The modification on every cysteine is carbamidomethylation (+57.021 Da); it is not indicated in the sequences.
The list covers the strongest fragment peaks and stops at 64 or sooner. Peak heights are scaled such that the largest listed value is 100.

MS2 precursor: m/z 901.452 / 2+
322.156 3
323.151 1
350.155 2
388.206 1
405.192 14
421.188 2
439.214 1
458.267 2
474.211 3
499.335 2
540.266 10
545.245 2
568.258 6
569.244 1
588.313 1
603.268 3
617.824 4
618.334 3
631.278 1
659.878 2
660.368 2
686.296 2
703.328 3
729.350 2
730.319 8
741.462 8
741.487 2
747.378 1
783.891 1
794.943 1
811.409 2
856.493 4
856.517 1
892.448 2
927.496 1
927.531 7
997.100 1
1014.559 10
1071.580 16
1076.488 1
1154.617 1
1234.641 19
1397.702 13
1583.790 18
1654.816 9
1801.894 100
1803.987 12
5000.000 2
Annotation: 499.335 [y4] | 741.462 [y6 +EL] | 856.493 [y7 +D] | 927.531 [y8 +A] | 1014.559 [y9 +S] | 1071.580 [y10 +G] | 1234.641 [y11 +Y] | 617.824 [y11^2] | 1397.702 [y12 +Y] | 1583.790 [y13 +W] | 1654.816 [y14 +A] | 405.192 [b3 +FAW] | 568.258 [b4 +Y] | 783.891 [y13-NH3^2] | 892.448 [parent-H2O^2] | 1801.894 [parent] | 421.188 [internal-AWY]
Top hit: FAWYYGSADELRPVK
Probability correct: 0.99
Modified residues: none; Formula: C86H120N20O23; Backbone bonds with an ion: 10 of 14; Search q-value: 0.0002; Observed mass: 1800.889 Da; Residues whose order the peaks leave open: E10-L11, R12-K15

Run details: Taxonomy: Adineta vaga. Sample conditions: material: whole animal soluble protein extract. Protease for the digest: trypsin. Instrument for these spectra: timsTOF Pro.